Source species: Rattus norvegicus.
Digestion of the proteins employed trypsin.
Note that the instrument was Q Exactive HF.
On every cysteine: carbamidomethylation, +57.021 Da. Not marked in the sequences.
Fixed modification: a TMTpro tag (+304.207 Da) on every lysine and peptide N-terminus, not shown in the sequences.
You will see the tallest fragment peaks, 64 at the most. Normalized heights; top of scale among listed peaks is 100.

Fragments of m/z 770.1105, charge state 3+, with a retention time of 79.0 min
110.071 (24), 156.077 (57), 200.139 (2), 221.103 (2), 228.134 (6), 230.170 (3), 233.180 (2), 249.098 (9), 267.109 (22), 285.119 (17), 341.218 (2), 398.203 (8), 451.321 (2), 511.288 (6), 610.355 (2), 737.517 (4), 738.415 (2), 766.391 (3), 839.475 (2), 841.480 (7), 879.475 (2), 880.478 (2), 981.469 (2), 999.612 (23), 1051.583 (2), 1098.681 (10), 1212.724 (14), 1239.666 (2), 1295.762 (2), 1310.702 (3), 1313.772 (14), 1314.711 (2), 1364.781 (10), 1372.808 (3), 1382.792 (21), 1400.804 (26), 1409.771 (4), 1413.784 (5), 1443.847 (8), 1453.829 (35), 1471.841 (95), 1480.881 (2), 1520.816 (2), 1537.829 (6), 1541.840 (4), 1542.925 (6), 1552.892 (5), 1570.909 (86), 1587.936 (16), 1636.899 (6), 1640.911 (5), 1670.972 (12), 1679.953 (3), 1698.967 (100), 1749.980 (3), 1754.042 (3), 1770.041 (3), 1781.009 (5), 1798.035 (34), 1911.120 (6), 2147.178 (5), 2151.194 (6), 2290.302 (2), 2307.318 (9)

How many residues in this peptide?
The peptide has 15 residues.

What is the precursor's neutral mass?
2307.310 Da, i.e. (m/z − 1.00728) × 3.

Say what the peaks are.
{"H immonium": 110.071, "y1": 156.077, "int VQ-28": 200.139, "int VQ": 228.134, "y2-18": 267.109, "y2": 285.119, "int QVL": 341.218, "y3": 398.203, "y4": 511.288, "y5": 610.355, "b1": 737.517, "y6": 738.415, "b10-17(2+)": 841.480, "b3": 999.612, "b4": 1098.681, "b5": 1212.724, "b6-18": 1295.762, "b6": 1313.772, "a7": 1372.808, "b7-18": 1382.792, "b7": 1400.804, "a8": 1443.847, "b8-18": 1453.829, "b8": 1471.841, "b9-18": 1552.892, "b9": 1570.909, "a10": 1670.972, "b10": 1698.967, "a11": 1770.041, "b11-17": 1781.009, "b11": 1798.035, "b12": 1911.120}

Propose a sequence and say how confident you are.
KFDVNTSAVQVLIEH
Conf.: 0.99
Other contenders: n/a